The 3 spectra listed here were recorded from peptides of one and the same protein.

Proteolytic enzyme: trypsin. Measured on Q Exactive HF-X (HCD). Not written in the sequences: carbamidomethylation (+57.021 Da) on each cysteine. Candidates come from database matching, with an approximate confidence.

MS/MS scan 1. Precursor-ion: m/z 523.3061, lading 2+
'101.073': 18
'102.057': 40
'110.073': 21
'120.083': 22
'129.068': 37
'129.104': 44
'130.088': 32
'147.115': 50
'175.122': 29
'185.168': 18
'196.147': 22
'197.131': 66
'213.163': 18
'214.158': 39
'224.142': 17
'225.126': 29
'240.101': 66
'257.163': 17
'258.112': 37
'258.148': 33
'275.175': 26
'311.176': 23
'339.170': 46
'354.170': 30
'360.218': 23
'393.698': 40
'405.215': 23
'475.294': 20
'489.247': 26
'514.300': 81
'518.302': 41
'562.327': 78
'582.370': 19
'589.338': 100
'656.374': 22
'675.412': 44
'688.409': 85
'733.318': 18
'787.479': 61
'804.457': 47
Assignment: QLELSTVQK
Match confidence: high, 99%
Other possibilities: nothing close
Labelled peaks: 101.073 a(1), 102.057 imm. E, 129.104 y(1)-18, 130.088 y(1)-17, 147.115 y(1), 214.158 a(2), 224.142 b(2)-18, 225.126 b(2)-17, 257.163 y(2)-18, 258.148 y(2)-17, 275.175 y(2), 354.170 b(3)-17, 475.294 y(4), 514.300 p-18^2, 562.327 y(5), 675.412 y(6), 804.457 y(7)
Looks chimeric with: EQVVALTER, charge 2, m/z 522.79; its peaks: 175.122 y(1), 258.112 b(2), 405.215 y(3), 518.302 y(4), 589.338 y(5), 688.409 y(6), 787.479 y(7)

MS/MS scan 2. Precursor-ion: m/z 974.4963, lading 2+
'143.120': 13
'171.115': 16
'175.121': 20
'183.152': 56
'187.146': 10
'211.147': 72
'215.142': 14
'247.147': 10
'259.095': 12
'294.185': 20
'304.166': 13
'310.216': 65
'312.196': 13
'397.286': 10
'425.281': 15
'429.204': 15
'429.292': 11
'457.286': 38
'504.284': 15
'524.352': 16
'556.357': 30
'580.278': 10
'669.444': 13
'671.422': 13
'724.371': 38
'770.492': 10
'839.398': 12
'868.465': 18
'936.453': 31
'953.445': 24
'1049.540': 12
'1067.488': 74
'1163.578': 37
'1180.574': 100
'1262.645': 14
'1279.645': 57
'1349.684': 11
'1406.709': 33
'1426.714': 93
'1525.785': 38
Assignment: GIEELGSVNLGAIDEFER
Match confidence: high, 99%
Other possibilities: nothing close
Labelled peaks: 143.120 a(2), 171.115 b(2), 175.121 y(1), 304.166 y(2), 429.204 b(4), 580.278 y(4), 936.453 y(8), 1049.540 y(9), 1163.578 y(10), 1262.645 y(11), 1349.684 y(12), 1406.709 y(13)

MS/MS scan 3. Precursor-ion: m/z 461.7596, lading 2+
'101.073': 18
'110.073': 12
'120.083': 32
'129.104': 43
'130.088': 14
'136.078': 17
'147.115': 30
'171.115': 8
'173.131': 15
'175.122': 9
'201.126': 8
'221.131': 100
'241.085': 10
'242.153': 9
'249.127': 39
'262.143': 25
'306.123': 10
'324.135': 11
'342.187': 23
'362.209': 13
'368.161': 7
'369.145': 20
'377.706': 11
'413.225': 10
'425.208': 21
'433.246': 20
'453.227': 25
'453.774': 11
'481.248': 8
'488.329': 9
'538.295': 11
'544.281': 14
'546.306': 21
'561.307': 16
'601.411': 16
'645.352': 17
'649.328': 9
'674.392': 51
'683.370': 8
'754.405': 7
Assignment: TFLQASQK
Match confidence: high, 99%
Other possibilities: nothing close
Labelled peaks: 101.073 imm. Q, 120.083 imm. F, 129.104 y(1)-18, 130.088 y(1)-17, 147.115 y(1), 221.131 a(2), 242.153 int(LQ), 249.127 b(2), 362.209 b(3), 433.246 y(4), 544.281 b(5)-17, 561.307 b(5), 674.392 y(6)

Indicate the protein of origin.
Chromosome partition protein Smc (smc, A0AAW9JV18, Carnobacterium maltaromaticum).

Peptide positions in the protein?
TFLQASQK (405-412), QLELSTVQK (438-446), GIEELGSVNLGAIDEFER (980-997).

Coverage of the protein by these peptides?
The peptides cover 35 of the 1190 residues, i.e. 3%.